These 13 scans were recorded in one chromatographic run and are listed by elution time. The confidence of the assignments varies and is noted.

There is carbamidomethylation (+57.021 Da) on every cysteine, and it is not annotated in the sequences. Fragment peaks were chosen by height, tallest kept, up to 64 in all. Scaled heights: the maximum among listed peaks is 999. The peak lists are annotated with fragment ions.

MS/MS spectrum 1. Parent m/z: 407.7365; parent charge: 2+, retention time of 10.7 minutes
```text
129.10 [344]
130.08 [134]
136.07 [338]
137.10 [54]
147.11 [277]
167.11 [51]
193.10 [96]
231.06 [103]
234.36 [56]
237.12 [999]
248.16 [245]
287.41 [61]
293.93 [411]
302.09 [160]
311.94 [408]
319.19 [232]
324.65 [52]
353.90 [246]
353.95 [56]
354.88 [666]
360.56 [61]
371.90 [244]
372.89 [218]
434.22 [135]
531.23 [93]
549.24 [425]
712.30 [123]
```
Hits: none found

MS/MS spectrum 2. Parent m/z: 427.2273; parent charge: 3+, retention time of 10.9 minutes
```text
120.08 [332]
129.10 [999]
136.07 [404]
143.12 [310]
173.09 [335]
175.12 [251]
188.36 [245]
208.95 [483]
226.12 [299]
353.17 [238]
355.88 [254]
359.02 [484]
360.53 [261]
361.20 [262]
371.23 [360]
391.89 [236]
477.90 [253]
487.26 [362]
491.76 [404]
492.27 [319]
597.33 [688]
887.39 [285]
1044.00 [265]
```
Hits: no peptide assigned

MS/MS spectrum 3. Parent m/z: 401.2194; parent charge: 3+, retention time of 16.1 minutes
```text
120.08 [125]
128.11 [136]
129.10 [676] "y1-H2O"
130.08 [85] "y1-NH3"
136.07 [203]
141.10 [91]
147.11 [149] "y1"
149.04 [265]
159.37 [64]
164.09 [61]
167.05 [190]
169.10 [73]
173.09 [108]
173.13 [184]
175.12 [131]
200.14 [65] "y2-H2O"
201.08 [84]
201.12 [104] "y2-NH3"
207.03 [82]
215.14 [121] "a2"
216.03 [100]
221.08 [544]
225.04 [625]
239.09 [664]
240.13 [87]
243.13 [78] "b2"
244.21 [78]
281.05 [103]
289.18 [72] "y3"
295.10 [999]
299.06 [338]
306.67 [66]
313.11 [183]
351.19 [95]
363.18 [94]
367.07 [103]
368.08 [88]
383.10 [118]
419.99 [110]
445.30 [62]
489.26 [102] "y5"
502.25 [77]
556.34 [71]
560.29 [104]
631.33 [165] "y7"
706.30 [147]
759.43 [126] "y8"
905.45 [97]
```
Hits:
* IEAEKAAAEAAK	strong

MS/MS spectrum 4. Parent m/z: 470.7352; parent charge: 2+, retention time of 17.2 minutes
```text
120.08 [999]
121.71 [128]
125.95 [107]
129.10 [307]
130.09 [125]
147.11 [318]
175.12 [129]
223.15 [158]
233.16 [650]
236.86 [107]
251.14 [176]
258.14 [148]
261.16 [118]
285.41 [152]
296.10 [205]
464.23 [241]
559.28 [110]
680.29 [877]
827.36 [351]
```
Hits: unassigned

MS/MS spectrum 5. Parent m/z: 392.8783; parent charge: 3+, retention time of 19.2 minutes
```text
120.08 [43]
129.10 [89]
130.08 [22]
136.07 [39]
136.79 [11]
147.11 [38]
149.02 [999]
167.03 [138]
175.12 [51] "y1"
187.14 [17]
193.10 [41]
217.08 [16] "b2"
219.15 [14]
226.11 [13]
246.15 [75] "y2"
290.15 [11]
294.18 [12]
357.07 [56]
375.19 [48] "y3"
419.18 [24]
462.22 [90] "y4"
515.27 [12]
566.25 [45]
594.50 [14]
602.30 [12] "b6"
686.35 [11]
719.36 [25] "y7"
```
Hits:
* TDKIGSLSEAR	strong

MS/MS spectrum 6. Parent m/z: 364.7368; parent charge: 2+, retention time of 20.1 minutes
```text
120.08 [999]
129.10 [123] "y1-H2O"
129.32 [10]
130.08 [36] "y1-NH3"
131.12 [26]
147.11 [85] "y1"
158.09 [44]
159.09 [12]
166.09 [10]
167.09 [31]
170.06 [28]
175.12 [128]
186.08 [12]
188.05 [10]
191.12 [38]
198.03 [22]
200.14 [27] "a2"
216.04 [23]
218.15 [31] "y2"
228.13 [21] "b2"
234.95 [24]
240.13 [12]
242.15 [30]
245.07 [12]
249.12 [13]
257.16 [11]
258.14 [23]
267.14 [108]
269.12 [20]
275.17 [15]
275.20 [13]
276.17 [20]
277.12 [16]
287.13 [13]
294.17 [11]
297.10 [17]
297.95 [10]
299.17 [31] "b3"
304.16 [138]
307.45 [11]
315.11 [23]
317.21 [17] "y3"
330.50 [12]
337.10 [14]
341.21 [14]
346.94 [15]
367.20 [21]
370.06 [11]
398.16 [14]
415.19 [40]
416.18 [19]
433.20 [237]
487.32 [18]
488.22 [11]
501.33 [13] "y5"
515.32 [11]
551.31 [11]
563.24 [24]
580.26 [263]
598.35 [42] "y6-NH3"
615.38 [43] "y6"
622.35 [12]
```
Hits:
* INALVAK	strong

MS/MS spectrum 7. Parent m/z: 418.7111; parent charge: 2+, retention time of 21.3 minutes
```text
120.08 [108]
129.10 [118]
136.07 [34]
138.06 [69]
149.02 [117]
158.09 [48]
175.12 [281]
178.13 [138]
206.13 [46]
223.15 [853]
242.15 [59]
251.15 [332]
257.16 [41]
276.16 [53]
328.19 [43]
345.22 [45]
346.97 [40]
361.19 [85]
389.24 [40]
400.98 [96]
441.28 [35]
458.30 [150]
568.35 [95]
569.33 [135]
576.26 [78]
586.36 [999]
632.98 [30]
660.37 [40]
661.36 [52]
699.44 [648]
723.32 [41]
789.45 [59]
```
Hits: no reliable match

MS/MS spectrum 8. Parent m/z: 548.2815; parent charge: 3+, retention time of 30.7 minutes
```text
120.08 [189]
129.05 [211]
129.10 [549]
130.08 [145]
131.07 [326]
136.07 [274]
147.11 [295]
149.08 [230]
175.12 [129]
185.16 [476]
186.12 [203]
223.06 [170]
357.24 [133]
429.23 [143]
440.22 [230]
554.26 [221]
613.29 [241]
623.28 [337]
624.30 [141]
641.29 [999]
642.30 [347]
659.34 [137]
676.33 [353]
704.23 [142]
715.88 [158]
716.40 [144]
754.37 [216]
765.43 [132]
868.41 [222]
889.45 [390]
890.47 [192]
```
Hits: not identified

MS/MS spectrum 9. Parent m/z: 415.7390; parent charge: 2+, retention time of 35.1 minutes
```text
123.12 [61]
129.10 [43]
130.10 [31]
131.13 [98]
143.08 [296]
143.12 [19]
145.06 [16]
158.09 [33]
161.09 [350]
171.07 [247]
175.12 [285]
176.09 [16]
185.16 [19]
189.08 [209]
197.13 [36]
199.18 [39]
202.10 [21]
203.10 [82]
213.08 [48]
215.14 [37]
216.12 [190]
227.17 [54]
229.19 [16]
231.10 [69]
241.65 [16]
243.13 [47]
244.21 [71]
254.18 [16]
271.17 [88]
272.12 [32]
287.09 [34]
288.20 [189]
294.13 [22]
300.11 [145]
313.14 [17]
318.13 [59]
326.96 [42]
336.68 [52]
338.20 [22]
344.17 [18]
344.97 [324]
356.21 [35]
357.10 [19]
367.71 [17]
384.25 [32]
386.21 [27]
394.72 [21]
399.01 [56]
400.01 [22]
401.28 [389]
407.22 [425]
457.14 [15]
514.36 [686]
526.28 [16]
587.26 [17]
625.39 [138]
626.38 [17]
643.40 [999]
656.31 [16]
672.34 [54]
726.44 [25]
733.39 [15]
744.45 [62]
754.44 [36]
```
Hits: unassigned

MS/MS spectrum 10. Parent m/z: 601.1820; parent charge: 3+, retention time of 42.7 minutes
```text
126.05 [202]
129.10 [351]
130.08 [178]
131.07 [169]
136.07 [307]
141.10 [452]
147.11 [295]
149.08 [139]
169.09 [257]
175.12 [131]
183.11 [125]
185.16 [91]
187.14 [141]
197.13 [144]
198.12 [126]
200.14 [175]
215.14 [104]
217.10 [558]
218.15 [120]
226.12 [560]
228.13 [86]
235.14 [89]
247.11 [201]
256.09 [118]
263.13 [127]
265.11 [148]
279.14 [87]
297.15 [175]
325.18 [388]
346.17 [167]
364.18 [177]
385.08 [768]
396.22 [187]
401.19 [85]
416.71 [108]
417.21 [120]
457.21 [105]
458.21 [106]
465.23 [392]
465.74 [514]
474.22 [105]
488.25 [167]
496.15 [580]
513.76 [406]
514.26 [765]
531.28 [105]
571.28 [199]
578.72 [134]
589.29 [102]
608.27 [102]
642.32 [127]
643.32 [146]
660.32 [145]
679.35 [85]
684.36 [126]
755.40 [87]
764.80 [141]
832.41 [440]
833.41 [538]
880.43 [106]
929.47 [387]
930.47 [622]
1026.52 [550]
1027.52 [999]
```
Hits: unknown

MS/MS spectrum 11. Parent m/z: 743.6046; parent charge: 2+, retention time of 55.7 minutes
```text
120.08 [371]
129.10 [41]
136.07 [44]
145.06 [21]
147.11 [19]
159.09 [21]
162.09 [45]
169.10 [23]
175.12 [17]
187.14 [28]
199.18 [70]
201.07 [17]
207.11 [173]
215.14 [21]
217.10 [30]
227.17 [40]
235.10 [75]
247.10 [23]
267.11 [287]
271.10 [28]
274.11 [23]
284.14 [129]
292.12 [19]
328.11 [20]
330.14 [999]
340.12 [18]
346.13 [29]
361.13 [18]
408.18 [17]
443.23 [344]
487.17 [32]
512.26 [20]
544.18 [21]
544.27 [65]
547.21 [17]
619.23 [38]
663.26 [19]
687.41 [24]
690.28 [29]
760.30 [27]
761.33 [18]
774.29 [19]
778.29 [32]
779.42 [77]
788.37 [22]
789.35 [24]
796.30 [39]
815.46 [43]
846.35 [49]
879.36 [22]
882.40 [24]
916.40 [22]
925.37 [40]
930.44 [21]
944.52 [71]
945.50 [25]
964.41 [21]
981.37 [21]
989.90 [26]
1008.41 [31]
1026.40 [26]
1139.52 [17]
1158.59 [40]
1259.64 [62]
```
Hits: unidentified

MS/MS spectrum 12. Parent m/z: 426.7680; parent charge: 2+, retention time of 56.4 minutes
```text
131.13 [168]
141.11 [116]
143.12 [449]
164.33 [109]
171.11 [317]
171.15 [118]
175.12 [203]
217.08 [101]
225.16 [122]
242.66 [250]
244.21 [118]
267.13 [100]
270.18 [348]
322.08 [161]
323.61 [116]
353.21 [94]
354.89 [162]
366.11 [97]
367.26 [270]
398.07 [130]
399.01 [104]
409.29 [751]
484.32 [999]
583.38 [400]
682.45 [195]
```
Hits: no peptide assigned

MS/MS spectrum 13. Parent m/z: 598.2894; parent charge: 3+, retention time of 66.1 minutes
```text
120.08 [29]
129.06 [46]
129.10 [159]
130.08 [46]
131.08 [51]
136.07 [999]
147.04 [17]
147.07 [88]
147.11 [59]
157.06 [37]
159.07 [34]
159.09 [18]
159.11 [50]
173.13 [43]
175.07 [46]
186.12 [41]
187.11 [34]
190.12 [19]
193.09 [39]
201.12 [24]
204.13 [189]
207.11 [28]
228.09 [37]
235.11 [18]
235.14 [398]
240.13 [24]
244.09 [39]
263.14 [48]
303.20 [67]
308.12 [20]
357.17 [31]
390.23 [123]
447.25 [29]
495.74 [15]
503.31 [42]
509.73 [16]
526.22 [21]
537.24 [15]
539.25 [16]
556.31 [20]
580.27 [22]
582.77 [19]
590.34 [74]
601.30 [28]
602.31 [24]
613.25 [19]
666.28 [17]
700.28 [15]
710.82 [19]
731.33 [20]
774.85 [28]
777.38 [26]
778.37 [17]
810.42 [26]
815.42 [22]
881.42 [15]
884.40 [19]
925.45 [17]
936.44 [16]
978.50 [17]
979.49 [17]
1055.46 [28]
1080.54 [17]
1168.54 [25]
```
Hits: no confident match

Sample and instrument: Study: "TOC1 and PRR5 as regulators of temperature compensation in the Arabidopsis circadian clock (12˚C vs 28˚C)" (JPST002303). The sample was prepared from Arabidopsis thaliana. Enzymatic digestion was performed using trypsin. Mass spectrometer: Orbitrap Exploris 480. Fragmentation method: HCD.